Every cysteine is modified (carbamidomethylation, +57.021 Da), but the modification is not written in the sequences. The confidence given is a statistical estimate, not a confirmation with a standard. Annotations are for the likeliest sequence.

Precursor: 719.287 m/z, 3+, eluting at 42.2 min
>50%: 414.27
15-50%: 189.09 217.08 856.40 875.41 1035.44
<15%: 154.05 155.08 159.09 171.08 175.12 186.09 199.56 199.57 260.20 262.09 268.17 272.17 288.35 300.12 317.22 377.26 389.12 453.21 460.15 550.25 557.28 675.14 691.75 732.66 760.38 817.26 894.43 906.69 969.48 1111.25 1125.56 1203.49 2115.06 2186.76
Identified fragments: y(2) = 260.20 | y(3) = 317.22 | y(4) = 414.27 | y(6) = 760.38 | y(7) = 875.41 | y(8) = 1035.44 | b(2) = 217.08 | y(10)-NH3 = 1203.49 | b(3)-H2O = 300.12 | b(4)-H2O = 460.15 | a(2) = 189.09 | int PG = 155.08 | int GQ = 186.09 | int TC = 262.09 | int PGI = 268.17 | Imm-W = 159.09
ID: SETCNQDTGQCDCWPGIK 90%
Modifications: only the fixed ones; Calculated monoisotopic mass: 2154.8405 Da; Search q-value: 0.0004; Source protein: Laminin subunit alpha-1 (A0A5K4FDV5); Protein's organism: Schistosoma mansoni; Measured neutral mass: 2154.839 Da

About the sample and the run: Taxon: Schistosoma mansoni. Sample details: material: esophageal fragment; time: adult, 45 days after mouse infection. Enzymatic digestion was performed using trypsin.